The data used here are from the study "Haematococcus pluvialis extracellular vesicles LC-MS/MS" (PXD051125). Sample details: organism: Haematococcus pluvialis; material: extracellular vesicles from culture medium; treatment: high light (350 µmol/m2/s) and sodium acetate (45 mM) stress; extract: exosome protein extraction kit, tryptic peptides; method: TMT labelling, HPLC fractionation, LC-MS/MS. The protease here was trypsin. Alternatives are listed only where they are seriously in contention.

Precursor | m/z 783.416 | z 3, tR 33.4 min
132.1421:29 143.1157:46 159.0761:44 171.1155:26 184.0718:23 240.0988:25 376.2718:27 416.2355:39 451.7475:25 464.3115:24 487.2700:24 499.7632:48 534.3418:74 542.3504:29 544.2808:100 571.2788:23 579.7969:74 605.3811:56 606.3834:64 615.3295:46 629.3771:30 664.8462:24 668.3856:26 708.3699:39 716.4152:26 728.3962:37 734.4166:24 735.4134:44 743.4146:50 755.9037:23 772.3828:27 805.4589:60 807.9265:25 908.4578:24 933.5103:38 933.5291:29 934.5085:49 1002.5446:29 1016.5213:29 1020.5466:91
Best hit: (tmt)-ALQSGGSADAAAVSGAAEAASK(tmt)
Confidence: high
Modifications: a TMT 6/10/11-plex tag on the N-terminus and a TMT 6/10/11-plex tag on K22
Calculated mass: 2347.2385 Da
Share of listed intensity explained: 37%
Cleavages seen: 11 of 21
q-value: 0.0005
Protein: C2 calcium-dependent membrane targeting (HaLaN_08342, A0A699Z0T6)
Residues: 72-93
Neutral mass: 2347.226 Da
Order taken from the database: A1-Q3, S7-D9, A10-V13, G15-A16, A20-S21
Matched peaks: 376.27 y1; 534.34 y3; 542.35 b3; 605.38 y4; 629.38 b4; 668.39 b5-H2O; 716.42 y5-H2O; 734.42 y5; 743.41 b6; 805.46 y6; 933.53 y8; 1002.54 y9-H2O; 1016.52 b9; 1020.55 y9